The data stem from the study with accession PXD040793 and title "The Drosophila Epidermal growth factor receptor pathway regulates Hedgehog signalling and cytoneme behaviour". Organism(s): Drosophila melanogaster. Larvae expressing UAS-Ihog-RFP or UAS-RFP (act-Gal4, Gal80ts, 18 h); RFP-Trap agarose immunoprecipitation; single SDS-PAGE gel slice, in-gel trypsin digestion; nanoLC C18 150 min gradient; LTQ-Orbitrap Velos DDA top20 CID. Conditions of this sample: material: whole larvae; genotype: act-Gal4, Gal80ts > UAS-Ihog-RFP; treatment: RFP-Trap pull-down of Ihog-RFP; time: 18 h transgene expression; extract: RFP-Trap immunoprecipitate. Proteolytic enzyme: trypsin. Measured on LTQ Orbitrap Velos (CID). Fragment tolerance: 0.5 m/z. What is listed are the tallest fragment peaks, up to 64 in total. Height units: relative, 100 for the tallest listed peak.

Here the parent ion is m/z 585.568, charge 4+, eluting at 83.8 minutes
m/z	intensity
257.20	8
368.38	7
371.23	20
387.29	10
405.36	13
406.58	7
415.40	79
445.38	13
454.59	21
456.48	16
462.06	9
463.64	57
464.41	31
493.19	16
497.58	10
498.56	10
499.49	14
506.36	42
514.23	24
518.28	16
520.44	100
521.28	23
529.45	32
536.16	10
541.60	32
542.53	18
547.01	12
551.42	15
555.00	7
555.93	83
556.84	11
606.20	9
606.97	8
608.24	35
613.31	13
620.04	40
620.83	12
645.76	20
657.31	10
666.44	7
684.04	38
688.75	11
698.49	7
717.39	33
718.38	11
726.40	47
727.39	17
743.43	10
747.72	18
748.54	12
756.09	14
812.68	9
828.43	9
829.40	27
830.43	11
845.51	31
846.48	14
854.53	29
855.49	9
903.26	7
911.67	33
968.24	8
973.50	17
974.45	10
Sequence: HIHITLNPLAQQQQQALEEK
Posterior probability: 99%
Modifications: none; Species: Drosophila melanogaster; Precursor neutral mass: 2338.243 Da
Assignments: 387.29 y3-H2O | 405.36 y3 | 415.40 b7 2+ | 456.48 b12 3+ | 463.64 b8 2+ | 518.28 y4 | 520.44 b9 2+ | 547.01 b10-H2O 2+ | 551.42 y9 2+ | 555.93 b10 2+ | 608.24 b16 3+ | 620.04 b11 2+ | 684.04 b12 2+ | 717.39 y6 | 718.38 y6 13C | 756.09 y13 2+ | 828.43 y7-NH3 | 829.40 b7 | 830.43 b7 13C | 845.51 y7 | 846.48 y7 13C | 911.67 b16 2+ | 973.50 y8 | 974.45 y8 13C